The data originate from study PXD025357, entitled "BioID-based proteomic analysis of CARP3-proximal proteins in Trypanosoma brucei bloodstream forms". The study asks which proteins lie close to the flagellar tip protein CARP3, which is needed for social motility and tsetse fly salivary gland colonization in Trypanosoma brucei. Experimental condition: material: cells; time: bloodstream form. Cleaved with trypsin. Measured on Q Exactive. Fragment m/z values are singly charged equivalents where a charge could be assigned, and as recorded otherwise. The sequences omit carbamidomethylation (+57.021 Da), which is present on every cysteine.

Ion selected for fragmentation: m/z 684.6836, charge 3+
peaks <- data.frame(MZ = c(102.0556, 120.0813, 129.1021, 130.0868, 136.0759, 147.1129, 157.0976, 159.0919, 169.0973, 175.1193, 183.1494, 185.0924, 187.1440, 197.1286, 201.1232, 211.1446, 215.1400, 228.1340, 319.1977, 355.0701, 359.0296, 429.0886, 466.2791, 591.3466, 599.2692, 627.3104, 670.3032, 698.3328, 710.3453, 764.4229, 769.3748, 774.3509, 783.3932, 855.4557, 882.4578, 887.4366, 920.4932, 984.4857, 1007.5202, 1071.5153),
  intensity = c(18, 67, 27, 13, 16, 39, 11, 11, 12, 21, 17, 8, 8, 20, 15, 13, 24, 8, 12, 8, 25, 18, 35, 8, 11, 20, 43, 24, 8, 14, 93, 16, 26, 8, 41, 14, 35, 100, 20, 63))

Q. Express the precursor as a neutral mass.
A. 2051.029 Da, which is the difference m/z − 1.00728 multiplied by 3.

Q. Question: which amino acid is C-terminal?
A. Lysine, i.e. K.

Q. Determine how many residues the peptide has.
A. Peptide length = 19 residues.

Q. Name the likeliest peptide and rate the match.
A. VPATEAEALVSPLM[Oxidation]GFFEK (0.99)

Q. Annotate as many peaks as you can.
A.
mz,ion
147.1129,y1
627.3104,y5
774.3509,y6
887.4366,y7
984.4857,y8
1071.5153,y9
197.1286,b2
698.3328,b7
769.3748,b8
882.4578,b9
129.1021,y1-H2O
130.0868,y1-NH3
920.4932,y8-CH4SO
1007.5202,y9-CH4SO
157.0976,SP-CO internal
169.0973,PA internal
183.1494,PL-CO internal
185.0924,SP internal
211.1446,PL internal
599.2692,PATEAE internal
102.0556,imm. E
120.0813,imm. F

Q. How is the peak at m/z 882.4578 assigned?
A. Peak m/z 882.4578 -> b9: the first 9 residues (VPATEAEAL), charge 1+.

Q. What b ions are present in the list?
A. b2, b7, b8 and b9.

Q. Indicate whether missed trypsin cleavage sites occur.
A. No missed cleavages.